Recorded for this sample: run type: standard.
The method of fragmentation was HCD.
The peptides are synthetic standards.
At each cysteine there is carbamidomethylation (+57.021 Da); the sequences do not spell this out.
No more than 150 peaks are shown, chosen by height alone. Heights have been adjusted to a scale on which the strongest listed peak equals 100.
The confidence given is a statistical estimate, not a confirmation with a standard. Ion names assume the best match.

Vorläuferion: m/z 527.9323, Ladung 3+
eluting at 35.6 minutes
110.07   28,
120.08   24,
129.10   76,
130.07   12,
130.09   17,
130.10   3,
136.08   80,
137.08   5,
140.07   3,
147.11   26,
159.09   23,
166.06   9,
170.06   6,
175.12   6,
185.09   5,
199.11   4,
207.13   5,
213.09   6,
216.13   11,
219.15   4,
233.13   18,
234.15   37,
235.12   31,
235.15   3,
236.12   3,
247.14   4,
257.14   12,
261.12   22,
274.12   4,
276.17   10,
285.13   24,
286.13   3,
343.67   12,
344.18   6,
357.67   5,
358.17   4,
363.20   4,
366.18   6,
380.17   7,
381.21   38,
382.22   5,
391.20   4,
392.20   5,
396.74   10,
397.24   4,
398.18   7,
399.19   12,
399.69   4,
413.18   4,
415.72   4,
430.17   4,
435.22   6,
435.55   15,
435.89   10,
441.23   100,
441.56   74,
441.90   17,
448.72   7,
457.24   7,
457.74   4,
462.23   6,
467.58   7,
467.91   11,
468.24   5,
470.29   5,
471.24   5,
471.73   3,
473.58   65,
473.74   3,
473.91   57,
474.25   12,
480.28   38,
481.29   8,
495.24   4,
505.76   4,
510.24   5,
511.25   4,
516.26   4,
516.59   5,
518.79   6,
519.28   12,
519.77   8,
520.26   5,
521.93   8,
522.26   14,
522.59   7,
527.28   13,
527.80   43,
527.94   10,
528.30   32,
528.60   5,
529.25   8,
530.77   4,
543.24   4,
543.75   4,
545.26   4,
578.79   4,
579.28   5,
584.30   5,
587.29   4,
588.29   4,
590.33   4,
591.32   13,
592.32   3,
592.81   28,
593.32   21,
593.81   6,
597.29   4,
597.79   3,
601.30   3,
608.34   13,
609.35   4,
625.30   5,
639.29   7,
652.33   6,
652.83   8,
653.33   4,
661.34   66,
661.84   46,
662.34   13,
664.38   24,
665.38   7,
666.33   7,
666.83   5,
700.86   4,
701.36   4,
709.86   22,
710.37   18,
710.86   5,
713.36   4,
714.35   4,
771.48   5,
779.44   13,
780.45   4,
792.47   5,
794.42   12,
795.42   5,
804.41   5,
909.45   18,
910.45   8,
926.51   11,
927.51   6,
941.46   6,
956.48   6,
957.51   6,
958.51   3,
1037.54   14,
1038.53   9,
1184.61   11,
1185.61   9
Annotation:
441.23  y10 3+
136.08  Y immonium
129.10  y1-H2O
441.56  y10 3+ M+1
661.34  y10 2+
473.58  y11 3+
473.91  y11 3+ M+1
661.84  y10 2+ M+1
480.28  y4
381.21  y3
234.15  y2
235.12  PH internal
592.81  y9 2+
110.07  H immonium
147.11  y1
120.08  F immonium
285.13  HF internal
159.09  W immonium
261.12  b2
709.86  y11 2+
710.37  y11 2+ M+1
233.13  a2
909.45  y7
130.09  y1-NH3
441.90  y10 3+ M+2
522.26  precursor-NH3 3+
1037.54  y8
591.32  y5-NH3
662.34  y10 2+ M+2
608.34  y5
474.25  y11 3+ M+2
794.42  y6
257.14  HF-CO internal
216.13  y2-H2O
1184.61  y9
527.94  precursor 3+
276.17  FK internal
1185.61  y9 M+1
521.93  precursor-H2O 3+
481.29  y4 M+1
652.83  y10-NH3 2+
910.45  y7 M+1
380.17  b3-H2O
522.59  precursor-NH3 3+ M+1
398.18  b3
652.33  y10-H2O 2+
795.42  y6 M+1
584.30  y9-NH3 2+
710.86  y11 2+ M+2
382.22  y3 M+1
137.08  Y immonium M+1
590.33  y5-H2O
543.24  b8-NH3 2+
391.20  FKD internal
700.86  y11-H2O 2+
701.36  y11-H2O 2+ M+1
543.75  b8-NH3 2+ M+1
363.20  y3-H2O
653.33  y10-NH3 2+ M+1
219.15  VF-CO internal
247.14  VF internal
601.30  b9 2+
235.15  y2 M+1
130.10  y1-H2O M+1
592.32  y5-NH3 M+1
236.12  PH internal M+1
Proposed peptide: YPHFKDWQVFSK (0.99)
Modified residues: none; Molecular formula: C78H104N18O18; Calculated mass: 1580.7776 Da; Mass error: -1.6 ppm; Residues the ladder does not order: none